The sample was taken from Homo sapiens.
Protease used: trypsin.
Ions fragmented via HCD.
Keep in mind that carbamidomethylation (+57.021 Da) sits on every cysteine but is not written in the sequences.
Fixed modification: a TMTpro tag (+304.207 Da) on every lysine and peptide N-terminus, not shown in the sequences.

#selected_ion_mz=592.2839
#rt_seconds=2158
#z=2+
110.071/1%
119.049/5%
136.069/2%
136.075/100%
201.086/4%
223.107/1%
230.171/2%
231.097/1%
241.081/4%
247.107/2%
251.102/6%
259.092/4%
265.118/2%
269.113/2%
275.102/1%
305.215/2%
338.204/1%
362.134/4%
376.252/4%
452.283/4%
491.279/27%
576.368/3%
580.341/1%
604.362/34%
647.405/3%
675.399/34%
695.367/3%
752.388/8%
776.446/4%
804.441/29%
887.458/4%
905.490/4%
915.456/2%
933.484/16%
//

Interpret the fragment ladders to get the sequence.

The precursor is at m/z 592.2839, its charge is 2+, and its neutral mass is 1182.553 Da.

b fragments, read from the N-terminus, starting with one proton (1.007):
b1 452.283: +451.276 = F with the terminal +304.21
b2 580.341: +128.058 = Q
b3 695.367: +115.026 = D
b4 752.388: +57.021 = G
b5 915.456: +163.068 = Y
Last b -> MH+ - H2O (whole peptide): 250.09 = a gap that fits S + Y (order open)

Result: FQDGY<250.09>, incomplete where a mass is shown.

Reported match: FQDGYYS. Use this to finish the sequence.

YS weighs 250.095, for the gap of 250.09.
The peptide's calculated mass is 1182.552 Da.

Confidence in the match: 95%
Marked peaks: imm. Y 136.075 | y2-18 251.102 | y2 269.113 | cleaved tag 305.215 | b1 452.283 | b2 580.341 | b3 695.367 | b4 752.388 | a5 887.458 | b5 915.456